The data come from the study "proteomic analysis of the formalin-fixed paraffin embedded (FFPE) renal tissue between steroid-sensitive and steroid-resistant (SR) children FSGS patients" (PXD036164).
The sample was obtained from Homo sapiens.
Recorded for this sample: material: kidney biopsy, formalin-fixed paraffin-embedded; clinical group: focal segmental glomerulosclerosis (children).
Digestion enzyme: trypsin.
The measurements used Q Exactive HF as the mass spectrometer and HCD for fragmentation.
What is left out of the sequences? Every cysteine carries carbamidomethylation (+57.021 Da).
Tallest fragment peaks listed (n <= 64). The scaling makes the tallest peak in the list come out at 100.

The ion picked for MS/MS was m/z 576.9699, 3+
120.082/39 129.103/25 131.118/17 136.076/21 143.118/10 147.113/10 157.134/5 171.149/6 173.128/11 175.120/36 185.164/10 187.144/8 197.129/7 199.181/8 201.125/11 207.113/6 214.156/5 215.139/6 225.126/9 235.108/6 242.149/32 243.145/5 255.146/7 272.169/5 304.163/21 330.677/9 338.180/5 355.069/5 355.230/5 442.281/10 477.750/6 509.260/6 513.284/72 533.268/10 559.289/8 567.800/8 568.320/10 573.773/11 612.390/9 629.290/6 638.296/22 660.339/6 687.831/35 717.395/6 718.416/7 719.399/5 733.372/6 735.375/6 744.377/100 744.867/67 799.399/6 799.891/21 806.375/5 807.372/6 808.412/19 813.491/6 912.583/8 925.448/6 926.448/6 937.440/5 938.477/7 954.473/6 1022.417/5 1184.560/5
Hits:
1. IQLVEEELDRAQ[Deamidated]ER 98%
Modifications: deamidation on Q12
Precursor mass error: +10.9 ppm
Backbone bonds with an ion: 9 of 13
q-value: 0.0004
Observed mass: 1727.888 Da
Assigned peaks: [(744.377, "y12++"), (175.120, "y1"), (687.831, "y11++"), (242.149, "b2"), (638.296, "y10++"), (304.163, "y2"), (799.891, "y13-NH3++"), (808.412, "y13++"), (573.773, "y9++"), (330.677, "y5++"), (225.126, "b2-NH3"), (509.260, "y8++"), (660.339, "y5"), (735.375, "y12-H2O++"), (799.399, "y13-H2O++"), (629.290, "y10-H2O++"), (355.230, "b3"), (214.156, "a2")]